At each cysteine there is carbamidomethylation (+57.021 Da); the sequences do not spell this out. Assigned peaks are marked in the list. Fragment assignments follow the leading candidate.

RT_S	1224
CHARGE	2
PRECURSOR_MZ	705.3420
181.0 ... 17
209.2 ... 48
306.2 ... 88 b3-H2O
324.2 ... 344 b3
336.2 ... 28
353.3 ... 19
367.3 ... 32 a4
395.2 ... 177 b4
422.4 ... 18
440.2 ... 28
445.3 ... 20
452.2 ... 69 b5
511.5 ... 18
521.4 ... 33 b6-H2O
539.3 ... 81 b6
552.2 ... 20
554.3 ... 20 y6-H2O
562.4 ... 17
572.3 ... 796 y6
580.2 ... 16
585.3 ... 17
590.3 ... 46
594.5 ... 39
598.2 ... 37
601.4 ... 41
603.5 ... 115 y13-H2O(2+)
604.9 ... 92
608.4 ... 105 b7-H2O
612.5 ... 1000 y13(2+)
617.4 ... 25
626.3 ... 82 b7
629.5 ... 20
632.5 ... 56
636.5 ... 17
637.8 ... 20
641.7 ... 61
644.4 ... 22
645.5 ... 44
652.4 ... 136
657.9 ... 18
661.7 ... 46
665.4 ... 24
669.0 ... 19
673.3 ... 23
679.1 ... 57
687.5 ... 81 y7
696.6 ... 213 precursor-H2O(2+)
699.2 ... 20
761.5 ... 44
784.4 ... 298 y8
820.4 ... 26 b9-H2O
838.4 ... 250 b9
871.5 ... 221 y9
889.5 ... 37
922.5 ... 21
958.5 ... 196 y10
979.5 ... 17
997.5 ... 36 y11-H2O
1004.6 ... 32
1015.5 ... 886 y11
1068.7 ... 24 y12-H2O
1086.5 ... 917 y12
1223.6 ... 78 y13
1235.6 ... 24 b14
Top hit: SVHAGSSPDPATGAR
Conf.: near certain, 99%
Lower-ranked matches: none
Molecular formula: C57H92N20O22
Theoretical neutral mass: 1408.6695 Da
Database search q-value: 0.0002
Neutral mass: 1408.669 Da

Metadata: Sample details: run type: fraction series; organism: Candidatus Nanohaloarchaeum antarcticus with Halorubrum lacusprofundi (enrichment co-culture); material: cells (whole cell protein extract); extract: SDS-PAGE gel slice, in-gel trypsin digest; fraction: gel slice below 52 kDa. The peptides come from proteins digested with trypsin. Instrument | Orbitrap Fusion Lumos. Fragment m/z values are accurate only to about 0.5.